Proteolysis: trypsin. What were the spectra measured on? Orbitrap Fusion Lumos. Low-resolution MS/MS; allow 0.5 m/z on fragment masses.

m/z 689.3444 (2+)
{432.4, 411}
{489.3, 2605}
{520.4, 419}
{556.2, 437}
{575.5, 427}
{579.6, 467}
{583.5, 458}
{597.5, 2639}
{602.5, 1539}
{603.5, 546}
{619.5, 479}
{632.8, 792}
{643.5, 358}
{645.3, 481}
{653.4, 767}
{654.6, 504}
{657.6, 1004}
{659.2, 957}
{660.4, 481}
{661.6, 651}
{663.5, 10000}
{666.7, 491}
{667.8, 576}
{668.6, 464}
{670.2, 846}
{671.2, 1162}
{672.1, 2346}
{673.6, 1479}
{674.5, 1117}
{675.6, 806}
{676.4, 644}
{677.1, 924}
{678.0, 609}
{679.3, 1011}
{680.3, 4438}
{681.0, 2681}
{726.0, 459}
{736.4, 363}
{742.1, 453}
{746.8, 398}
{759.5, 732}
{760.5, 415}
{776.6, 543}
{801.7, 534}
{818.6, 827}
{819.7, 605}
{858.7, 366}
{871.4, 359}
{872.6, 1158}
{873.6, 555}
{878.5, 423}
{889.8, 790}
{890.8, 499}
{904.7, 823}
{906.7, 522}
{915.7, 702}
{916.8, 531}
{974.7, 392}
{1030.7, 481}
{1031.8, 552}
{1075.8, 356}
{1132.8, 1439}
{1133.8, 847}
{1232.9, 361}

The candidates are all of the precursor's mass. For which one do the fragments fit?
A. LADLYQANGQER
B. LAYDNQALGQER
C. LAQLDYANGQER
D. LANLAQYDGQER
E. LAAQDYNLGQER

Selected: B, LAYDNQALGQER.

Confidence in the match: 0.99
Ions assigned:
ion	m/z
y3 +QER	432.4
y4 +G	489.3
y5 +L	602.5
y6 +A	673.6
y8 +NQ	915.7
y9 +D	1030.7
y10++ +Y	597.5
b7	776.6
b8 +L	889.8
b7-NH3	759.5
b8-NH3	872.6
prec-H2O++	680.3
y5 isotope	603.5
b7-NH3 isotope	760.5
b8-NH3 isotope	873.6
b8 isotope	890.8